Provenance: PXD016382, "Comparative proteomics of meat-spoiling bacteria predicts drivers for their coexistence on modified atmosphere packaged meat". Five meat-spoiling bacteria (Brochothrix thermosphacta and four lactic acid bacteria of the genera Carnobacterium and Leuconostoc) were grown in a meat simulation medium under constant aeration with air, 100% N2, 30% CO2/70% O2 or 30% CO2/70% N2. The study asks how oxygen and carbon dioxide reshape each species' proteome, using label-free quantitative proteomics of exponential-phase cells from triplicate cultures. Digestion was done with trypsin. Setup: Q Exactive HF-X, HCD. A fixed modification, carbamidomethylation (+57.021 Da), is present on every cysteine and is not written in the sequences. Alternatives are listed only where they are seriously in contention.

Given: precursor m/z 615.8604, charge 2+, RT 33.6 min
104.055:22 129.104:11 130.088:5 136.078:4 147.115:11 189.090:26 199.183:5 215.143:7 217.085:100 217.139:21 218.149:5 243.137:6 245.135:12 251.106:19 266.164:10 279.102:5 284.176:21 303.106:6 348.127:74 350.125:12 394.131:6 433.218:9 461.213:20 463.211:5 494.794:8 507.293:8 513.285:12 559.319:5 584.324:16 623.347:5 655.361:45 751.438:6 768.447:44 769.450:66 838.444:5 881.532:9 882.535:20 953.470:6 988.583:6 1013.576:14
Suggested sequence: IESLKEEALAK, probability 90%
Intensity explained: 13%
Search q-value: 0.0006
Observed mass: 1229.706 Da
What each peak is:
104.055 22 n/a
129.104 11 y1-H2O
130.088 5 y1-NH3
136.078 4 n/a
147.115 11 y1
189.090 26 n/a
199.183 5 n/a
215.143 7 a2
217.085 100 n/a
217.139 21 n/a
218.149 5 n/a
243.137 6 b2
245.135 12 n/a
251.106 19 n/a
266.164 10 y5++
279.102 5 n/a
284.176 21 n/a
303.106 6 n/a
348.127 74 n/a
350.125 12 n/a
394.131 6 n/a
433.218 9 n/a
461.213 20 n/a
463.211 5 n/a
494.794 8 y9++
507.293 8 b9++
513.285 12 n/a
559.319 5 y10++
584.324 16 n/a
623.347 5 n/a
655.361 45 n/a
751.438 6 n/a
768.447 44 n/a
769.450 66 n/a
838.444 5 n/a
881.532 9 n/a
882.535 20 n/a
953.470 6 n/a
988.583 6 y9
1013.576 14 b9
Probable co-eluting peptide: SEMIIAATQHK (2+), giving b2 = 217.085, y2 = 284.176, b3 = 348.127, b4 = 461.213, y4 = 513.285, y5 = 584.324, y6 = 655.361, y7 = 768.447, y8 = 881.532